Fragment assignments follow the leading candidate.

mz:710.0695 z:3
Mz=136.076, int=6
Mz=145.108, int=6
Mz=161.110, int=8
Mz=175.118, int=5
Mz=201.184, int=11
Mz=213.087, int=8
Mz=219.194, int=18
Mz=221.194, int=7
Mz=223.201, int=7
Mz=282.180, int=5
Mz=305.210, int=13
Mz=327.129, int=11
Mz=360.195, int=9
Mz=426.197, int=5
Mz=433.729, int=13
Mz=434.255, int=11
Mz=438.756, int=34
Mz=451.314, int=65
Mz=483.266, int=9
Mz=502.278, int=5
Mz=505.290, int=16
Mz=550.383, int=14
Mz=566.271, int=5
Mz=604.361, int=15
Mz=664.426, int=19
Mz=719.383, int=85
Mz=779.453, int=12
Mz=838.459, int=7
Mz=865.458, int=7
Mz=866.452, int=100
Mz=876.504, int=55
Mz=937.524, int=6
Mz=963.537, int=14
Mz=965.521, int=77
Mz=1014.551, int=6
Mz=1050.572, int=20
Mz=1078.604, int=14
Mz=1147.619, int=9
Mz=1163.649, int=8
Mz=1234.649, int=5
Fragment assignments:
213.087  internal PD
305.210  cleaved tag
327.129  internal PDN
426.197  internal PDNV
434.255  b(1)
438.756  y(5)^2+
451.314  y(1)
505.290  b(2)
550.383  y(2)
604.361  b(3)
664.426  y(3)
719.383  b(4)
779.453  y(4)
838.459  a(5)
866.452  b(5)
876.504  y(5)
937.524  a(6)
963.537  y(6)
965.521  b(6)
1050.572  y(7)
1078.604  b(7)
1147.619  b(8)-H2O
1163.649  y(8)
1234.649  b(9)-H2O
Match: [+304.2054]-EAVDFVLSSPDNVK[+304.2054] - 90%
Formula: C81[13C]14H154N22[15N]2O30
Source protein: Dihydroorotase (PTTT1_LOCUS54722, A0A8J9X9I5)
Position in protein: 188-201
Protein's organism: Phaeodactylum tricornutum
Neutral mass: 2127.187 Da
Residues whose order the peaks leave open: none

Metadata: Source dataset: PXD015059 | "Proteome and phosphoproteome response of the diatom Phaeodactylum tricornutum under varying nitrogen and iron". The sample material stems from Phaeodactylum tricornutum. The sample: material: cells. Cleaved with trypsin. Mass spectrometer: LTQ Orbitrap Velos.